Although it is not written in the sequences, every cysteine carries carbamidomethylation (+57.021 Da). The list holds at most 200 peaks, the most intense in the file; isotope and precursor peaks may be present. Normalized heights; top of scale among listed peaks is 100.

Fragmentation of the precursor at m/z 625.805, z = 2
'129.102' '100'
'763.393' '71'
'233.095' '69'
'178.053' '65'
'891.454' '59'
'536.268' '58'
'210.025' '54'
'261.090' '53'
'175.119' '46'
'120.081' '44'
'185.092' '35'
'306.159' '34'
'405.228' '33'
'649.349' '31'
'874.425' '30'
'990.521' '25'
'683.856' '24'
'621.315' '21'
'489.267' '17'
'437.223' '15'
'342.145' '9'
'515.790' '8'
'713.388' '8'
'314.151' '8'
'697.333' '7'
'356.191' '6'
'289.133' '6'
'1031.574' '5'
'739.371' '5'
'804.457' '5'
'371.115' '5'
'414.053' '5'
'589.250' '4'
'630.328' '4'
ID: EMVQNLMVMR [confident]
Modified residues: none
Molecular formula: C51H91N15O15S3
Calculated monoisotopic mass: 1249.5981 Da
Share of listed intensity explained: 55%
Cleavages seen: 8 of 9
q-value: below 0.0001
Protein match: Glucose-6-phosphate 1-dehydrogenase (gspd-1, Q27464)
Residues: 212-221
Organism: Caenorhabditis elegans
Measured neutral mass: 1249.595 Da
Stretches of unproven order: E1-M2
Assigned peaks:
ion	m/z
y6	763.393
a2	233.095
y7	891.454
y4	536.268
b2	261.090
y1	175.119
y2	306.159
y3	405.228
y5	649.349
y7-NH3	874.425
y8	990.521
b3-H2O	342.145
b6-H2O	697.333
int QNL	356.191
y2-NH3	289.133

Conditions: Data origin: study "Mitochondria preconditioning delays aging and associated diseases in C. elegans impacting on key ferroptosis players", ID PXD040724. Sample origin: Caenorhabditis elegans. Experimental condition: material: whole worms; extract: tryptic digest of worm lysate. The digesting enzyme was trypsin. Mass spectrometer used: Q Exactive.